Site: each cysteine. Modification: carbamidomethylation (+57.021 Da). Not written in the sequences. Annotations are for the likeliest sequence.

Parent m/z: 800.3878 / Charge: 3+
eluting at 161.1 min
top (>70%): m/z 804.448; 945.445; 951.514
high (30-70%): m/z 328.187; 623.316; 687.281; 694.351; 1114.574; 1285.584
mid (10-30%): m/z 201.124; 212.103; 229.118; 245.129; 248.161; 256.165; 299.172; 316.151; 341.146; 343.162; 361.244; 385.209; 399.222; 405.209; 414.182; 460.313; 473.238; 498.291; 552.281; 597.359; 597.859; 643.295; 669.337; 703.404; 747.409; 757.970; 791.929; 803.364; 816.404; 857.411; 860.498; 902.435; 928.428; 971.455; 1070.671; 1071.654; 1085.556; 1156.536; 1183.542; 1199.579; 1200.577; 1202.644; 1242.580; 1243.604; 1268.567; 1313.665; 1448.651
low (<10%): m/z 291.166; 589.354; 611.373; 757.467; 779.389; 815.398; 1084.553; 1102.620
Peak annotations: 248.161 is y2 | 361.244 is y3 | 460.313 is y4 | 589.354 is y5 | 703.404 is y6 | 804.448 is y7 | 951.514 is y8 | 1114.574 is y9 | 256.165 is b2 | 385.209 is b3 | 669.337 is b5 | 816.404 is b6 | 945.445 is b7 | 1156.536 is b9 | 1285.584 is b10 | 643.295 is b10^2 | 1448.651 is b11 | 857.411 is y14-NH3^2 | 1268.567 is b10-NH3 | 201.124 is int(EV-CO) | 212.103 is int(PN) | 229.118 is int(EV) | 341.146 is int(EPN) | 343.162 is int(NEV)
First choice: (+43.01)-VLEFHFEPNEYFTNEVLTK, near certain, 99%
Elemental formula: C112H159N25O34 | Mass error: -2.7 ppm | Intensity explained: 51% | Backbone bonds with an ion: 14 of 18

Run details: The material is from Homo sapiens. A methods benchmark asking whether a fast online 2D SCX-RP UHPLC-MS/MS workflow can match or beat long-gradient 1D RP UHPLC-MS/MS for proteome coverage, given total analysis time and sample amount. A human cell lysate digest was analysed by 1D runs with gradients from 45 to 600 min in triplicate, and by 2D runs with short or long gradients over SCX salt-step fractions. Sample conditions: run type: fraction series; material: cell lysate tryptic digest; method: 2D SCX-RP UHPLC-MS/MS, long gradients; fraction: SCX 20 mM salt step. The fragmentation method was HCD.